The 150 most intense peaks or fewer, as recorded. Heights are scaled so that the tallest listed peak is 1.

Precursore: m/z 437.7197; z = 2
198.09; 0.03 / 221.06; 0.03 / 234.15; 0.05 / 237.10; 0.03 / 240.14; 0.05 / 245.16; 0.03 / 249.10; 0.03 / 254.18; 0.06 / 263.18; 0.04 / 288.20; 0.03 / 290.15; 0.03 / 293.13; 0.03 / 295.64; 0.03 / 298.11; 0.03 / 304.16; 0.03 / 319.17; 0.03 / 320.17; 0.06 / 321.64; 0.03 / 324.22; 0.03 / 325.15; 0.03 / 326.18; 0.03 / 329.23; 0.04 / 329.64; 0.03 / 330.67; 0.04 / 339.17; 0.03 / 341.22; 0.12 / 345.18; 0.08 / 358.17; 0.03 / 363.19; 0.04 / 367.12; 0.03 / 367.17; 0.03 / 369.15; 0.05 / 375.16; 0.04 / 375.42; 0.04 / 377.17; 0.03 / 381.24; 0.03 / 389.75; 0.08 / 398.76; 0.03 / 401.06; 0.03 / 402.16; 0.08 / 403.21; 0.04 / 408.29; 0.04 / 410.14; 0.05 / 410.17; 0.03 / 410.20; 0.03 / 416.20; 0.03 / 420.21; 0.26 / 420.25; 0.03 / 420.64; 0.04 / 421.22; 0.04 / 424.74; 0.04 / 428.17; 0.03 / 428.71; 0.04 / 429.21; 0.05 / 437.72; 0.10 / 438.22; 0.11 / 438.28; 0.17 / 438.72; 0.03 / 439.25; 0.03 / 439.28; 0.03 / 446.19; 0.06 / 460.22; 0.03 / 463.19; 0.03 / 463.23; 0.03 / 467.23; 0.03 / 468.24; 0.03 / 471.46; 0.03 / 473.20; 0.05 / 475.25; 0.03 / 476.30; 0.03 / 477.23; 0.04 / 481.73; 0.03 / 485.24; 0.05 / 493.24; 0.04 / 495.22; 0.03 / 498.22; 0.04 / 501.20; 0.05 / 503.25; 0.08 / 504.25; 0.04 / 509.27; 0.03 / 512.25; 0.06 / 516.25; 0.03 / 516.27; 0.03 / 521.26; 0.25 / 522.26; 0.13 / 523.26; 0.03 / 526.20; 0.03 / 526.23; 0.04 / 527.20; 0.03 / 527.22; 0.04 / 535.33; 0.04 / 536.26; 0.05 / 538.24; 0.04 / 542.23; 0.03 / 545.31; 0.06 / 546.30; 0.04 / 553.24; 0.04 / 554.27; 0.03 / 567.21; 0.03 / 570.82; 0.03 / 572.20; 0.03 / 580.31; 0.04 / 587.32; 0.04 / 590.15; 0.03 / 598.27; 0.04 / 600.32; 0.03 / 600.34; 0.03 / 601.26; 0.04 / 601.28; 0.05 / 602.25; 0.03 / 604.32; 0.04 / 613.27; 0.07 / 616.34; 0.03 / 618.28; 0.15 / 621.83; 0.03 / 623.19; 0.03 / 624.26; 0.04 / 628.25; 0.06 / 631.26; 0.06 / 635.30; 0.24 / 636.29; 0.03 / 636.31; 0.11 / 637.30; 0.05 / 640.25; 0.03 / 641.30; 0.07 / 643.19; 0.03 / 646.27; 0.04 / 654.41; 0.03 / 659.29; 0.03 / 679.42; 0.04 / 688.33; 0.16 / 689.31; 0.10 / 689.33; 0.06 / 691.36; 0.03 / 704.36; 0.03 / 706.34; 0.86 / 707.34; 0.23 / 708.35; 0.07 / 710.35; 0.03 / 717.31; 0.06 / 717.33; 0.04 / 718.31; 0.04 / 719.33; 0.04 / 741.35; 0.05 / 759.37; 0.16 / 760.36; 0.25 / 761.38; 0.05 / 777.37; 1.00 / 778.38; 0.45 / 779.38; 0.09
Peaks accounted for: 234.15 (y2), 363.19 (y3), 420.21 (y4), 521.26 (y5), 635.30 (y6), 706.34 (y7), 777.37 (y8), 240.14 (b3), 512.25 (b6), 641.30 (b7), 345.18 (y3-H2O), 503.25 (y5-H2O), 618.28 (y6-NH3), 688.33 (y7-H2O), 689.31 (y7-NH3), 759.37 (y8-H2O), 760.36 (y8-NH3), 495.22 (b6-NH3), 624.26 (b7-NH3), 428.71 (precursor-H2O^2), 437.72 (precursor^2), 402.16 (int(NTGE)), 421.22 (y4 M+1), 438.22 (precursor^2 M+1), 438.72 (precursor^2 M+2), 504.25 (y5-H2O M+1), 522.26 (y5 M+1), 523.26 (y5 M+2), 636.31 (y6 M+1), 637.30 (y6 M+2), 689.33 (y7-H2O M+1), 707.34 (y7 M+1), 708.35 (y7 M+2), 778.38 (y8 M+1), 779.38 (y8 M+2)
First choice: PAANTGESK [very high]
Elemental formula: C35H59N11O15 | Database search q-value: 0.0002 | Protein's organism: Homo sapiens | Neutral mass: 873.425 Da | Cleavage: one end was not made by the enzyme | Residues the ladder does not order: S8-K9

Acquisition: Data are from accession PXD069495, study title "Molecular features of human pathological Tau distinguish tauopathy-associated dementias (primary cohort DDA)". The sample under study is from Homo sapiens. Sample conditions: material: cerebral cortex; clinical group: Alzheimer disease; extract: sarkosyl-insoluble fraction. Proteins were subjected to digestion with trypsin. Run on timsTOF Pro.